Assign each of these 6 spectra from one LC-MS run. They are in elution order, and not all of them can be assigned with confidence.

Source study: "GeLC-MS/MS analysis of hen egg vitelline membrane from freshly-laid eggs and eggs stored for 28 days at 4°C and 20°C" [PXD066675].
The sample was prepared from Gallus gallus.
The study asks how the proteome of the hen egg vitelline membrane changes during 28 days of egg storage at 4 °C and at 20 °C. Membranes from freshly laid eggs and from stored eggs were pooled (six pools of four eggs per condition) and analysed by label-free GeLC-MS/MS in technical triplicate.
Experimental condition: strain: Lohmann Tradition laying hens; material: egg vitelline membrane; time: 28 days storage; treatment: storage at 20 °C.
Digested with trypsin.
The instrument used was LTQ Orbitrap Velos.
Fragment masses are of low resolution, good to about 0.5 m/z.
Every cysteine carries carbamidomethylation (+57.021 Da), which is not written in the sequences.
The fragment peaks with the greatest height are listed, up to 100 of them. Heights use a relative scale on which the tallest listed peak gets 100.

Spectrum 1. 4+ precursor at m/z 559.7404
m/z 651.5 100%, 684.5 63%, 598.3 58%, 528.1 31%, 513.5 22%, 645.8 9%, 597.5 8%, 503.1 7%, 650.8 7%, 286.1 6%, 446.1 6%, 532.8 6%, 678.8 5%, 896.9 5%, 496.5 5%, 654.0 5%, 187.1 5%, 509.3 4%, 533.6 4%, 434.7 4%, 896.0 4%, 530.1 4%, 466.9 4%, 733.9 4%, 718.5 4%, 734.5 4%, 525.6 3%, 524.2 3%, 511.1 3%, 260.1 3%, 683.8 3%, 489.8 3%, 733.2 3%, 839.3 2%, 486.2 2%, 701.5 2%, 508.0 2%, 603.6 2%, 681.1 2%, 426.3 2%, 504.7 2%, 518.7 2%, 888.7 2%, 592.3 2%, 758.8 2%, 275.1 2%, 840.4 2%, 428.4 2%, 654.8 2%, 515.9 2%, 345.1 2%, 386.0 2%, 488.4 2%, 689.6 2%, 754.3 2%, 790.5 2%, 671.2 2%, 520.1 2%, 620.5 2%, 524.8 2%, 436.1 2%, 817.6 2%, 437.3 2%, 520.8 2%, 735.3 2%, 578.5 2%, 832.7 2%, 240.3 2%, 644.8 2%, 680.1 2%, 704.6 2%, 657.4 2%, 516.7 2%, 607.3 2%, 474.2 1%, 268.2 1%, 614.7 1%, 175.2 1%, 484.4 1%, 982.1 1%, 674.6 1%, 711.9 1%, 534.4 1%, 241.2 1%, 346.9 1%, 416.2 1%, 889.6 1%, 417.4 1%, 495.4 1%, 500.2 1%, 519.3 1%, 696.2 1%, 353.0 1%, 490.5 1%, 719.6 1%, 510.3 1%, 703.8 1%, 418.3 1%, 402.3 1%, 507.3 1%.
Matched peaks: b2 (187.1); y2 (275.1); b3 (286.1); b4 (446.1); y12^2+ (733.9)
Ranking:
#1 DAVCPNLCTDDRDCPGDKK | probable
Cleavages seen: 5 of 18
Precursor neutral mass: 2234.932 Da

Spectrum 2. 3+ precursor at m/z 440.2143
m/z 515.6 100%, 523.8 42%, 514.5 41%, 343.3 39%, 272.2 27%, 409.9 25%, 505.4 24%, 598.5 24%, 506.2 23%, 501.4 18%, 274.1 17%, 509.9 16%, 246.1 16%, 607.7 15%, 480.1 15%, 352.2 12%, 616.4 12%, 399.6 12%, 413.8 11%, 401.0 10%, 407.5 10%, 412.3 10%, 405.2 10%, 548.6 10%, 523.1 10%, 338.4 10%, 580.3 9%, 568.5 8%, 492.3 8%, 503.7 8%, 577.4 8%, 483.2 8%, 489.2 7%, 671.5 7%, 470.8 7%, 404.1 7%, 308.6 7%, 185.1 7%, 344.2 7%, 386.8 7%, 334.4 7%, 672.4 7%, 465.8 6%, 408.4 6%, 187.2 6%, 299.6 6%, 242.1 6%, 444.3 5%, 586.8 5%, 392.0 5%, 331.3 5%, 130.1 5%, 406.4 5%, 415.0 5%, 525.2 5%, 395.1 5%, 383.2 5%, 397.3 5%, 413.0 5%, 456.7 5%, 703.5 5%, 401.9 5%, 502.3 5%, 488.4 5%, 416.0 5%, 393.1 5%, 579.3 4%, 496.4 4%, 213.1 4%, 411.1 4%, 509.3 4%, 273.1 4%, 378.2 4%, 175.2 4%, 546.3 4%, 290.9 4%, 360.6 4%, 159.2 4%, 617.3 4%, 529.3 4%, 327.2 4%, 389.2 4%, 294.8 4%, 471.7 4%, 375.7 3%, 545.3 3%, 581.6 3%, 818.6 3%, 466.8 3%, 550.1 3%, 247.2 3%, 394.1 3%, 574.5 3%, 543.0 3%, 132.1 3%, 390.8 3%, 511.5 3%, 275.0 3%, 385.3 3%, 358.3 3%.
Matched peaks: W immonium (159.2); y1 (175.2); a2 (246.1); y2 (272.2); b2 (274.1); y3 (343.3); y7^2+ or b5^2+ (352.2); b6^2+ (409.9); b3-H2O (412.3); y4 (444.3); y5 (501.4); y5 M+1 (502.3); y9-H2O^2+ (514.5); y6 or b4 (616.4)
Ranking:
#1 SWRWSDGTAPR | confident
Cleavages seen: 6 of 10
Precursor neutral mass: 1317.621 Da

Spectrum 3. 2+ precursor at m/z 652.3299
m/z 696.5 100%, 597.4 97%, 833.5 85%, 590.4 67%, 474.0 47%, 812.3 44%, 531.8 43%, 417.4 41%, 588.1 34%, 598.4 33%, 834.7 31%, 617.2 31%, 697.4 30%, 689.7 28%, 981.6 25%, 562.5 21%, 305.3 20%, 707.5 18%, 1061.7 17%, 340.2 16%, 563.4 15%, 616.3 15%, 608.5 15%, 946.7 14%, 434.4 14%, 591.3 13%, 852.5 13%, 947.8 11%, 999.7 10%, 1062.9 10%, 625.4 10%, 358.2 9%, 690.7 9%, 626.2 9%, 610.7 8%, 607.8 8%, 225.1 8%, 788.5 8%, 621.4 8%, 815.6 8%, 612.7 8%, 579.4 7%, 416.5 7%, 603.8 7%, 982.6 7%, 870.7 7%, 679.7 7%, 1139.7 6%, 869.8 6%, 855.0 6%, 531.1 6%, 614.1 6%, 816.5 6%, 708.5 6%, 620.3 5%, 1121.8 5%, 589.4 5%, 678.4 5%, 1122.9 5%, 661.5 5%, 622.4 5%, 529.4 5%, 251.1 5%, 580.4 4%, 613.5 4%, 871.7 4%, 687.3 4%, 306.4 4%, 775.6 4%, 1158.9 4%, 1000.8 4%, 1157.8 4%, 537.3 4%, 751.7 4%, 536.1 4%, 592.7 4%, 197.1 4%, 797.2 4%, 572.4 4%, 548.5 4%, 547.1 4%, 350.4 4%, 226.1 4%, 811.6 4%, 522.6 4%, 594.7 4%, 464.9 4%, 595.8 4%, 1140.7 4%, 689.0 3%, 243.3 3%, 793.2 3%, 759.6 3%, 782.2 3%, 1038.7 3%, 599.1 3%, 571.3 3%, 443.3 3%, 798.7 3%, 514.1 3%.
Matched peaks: b2 (243.3); y3 (305.3); b3-H2O (340.2); b3 (358.2); y7^2+ (417.4); y4 (434.4); a4 (443.3); y8^2+ (474.0); y9^2+ (531.8); y10^2+ (588.1); b5-H2O (590.4); b5-H2O M+1 (591.3); y5 (597.4); y5 M+1 (598.4); b5 (608.5); y6 (696.5); y6 M+1 (697.4); b6 (707.5); b6 M+1 (708.5); y7-H2O (815.6); y7 (833.5); y7 M+1 (834.7); b7-H2O (852.5); b7 (870.7); b7 M+1 (871.7); y8 (946.7); y8 M+1 (947.8); b8-H2O (981.6); b8-H2O M+1 (982.6); y9 (1061.7); b10-H2O (1139.7); b10-H2O M+1 (1140.7)
Ranking:
#1 ELDLHVYEGTK | confident
Cleavages seen: 8 of 10
Precursor neutral mass: 1302.645 Da

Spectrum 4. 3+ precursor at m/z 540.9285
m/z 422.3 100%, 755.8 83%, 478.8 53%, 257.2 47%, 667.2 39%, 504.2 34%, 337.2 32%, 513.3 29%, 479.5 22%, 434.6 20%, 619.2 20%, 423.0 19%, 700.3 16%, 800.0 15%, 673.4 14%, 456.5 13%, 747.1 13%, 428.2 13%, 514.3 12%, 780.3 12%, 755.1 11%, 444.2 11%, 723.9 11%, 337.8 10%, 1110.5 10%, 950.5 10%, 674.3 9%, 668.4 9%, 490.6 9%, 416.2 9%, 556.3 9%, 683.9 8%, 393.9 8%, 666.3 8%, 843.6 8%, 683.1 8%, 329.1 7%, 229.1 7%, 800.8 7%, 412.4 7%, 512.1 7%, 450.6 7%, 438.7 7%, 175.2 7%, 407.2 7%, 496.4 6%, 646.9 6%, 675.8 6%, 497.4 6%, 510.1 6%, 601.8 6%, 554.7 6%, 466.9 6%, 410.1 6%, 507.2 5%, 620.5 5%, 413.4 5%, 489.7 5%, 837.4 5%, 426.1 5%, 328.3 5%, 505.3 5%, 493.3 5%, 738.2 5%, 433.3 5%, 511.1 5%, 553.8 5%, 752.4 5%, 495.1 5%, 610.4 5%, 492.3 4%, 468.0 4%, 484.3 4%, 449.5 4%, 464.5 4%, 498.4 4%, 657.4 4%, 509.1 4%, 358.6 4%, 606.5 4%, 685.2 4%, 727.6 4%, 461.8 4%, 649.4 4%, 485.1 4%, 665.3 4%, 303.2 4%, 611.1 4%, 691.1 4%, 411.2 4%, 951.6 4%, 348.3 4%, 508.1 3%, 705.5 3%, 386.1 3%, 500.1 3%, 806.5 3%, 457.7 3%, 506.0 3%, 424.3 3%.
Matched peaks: no assignments
Ranking: unidentified
Precursor neutral mass: 1619.764 Da

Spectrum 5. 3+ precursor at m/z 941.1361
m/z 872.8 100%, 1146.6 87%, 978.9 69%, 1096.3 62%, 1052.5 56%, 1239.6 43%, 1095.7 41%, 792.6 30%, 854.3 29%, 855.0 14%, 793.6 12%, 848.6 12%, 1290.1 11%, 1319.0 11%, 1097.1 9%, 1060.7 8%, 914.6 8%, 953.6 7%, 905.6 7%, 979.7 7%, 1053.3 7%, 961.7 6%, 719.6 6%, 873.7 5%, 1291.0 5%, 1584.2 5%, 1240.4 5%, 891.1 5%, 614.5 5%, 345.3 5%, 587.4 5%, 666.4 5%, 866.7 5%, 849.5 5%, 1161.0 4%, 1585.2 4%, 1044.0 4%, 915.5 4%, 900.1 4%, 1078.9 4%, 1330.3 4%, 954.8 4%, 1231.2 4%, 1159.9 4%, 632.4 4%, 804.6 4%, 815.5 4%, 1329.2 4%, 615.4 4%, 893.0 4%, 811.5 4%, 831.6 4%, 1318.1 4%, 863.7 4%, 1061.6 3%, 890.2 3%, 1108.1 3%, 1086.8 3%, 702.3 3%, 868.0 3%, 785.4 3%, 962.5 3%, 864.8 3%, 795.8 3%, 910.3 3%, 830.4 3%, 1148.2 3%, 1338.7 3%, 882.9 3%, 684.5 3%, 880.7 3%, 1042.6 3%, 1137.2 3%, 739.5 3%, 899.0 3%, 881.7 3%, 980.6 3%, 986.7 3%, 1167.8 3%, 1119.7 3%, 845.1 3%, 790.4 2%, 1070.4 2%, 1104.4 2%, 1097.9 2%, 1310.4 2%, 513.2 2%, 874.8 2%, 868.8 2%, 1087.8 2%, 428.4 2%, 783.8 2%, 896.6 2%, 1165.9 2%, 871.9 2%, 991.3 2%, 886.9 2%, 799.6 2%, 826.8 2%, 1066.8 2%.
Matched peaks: y14^2+ (792.6); y7-H2O or b7-H2O (848.6); y22-H2O^3+ (854.3); y15^2+ (872.8); y8 (953.6); y17^2+ or b17^2+ (978.9); y18^2+ or b18^2+ (1052.5); b19^2+ or y19^2+ (1095.7); y10 (1165.9); y21^2+ (1239.6); y22^2+ (1290.1); y14 (1584.2); y14 M+1 (1585.2)
Ranking:
#1 WGTWTSFLVCPTGYLVSFSLRSEK | confident
Cleavages seen: 6 of 23
Precursor neutral mass: 2820.386 Da

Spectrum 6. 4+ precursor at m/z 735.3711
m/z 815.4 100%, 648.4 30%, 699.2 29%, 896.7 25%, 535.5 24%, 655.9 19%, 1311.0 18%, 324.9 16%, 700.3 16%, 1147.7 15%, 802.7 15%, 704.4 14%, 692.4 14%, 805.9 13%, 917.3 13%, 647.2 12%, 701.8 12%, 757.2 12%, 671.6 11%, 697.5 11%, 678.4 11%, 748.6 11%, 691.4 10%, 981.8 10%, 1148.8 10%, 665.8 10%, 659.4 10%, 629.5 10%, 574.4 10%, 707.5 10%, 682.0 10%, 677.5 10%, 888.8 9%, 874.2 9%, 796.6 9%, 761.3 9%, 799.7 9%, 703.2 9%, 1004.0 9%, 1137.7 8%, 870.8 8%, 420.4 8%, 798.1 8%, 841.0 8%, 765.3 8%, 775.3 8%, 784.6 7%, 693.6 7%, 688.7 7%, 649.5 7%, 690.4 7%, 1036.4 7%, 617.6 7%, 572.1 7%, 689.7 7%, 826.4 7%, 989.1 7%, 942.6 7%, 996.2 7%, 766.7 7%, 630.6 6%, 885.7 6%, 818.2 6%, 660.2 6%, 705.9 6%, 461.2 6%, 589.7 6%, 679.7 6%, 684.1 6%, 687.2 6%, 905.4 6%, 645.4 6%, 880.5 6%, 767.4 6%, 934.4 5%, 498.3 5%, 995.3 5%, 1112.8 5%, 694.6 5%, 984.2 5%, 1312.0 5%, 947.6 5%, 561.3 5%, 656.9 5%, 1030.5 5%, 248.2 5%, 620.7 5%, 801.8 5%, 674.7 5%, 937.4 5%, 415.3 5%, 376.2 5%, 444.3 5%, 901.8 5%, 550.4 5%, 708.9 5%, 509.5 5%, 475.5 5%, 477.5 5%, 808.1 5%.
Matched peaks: y6^2+ (324.9); y4 (420.4); y5 (535.5); y10^2+ or b10^2+ (574.4); y6 (648.4); y6 M+1 (649.5); y14^2+ (766.7); b14^2+ (796.6); y15^2+ (815.4); b8 (885.7); y16^2+ or b16^2+ (896.7); b18^2+ (1004.0); y10 or b10 (1147.7)
Ranking:
#1 ATLVCLINDFYPSPVTVDWVIDGSTR | probable
Cleavages seen: 8 of 25
Precursor neutral mass: 2937.455 Da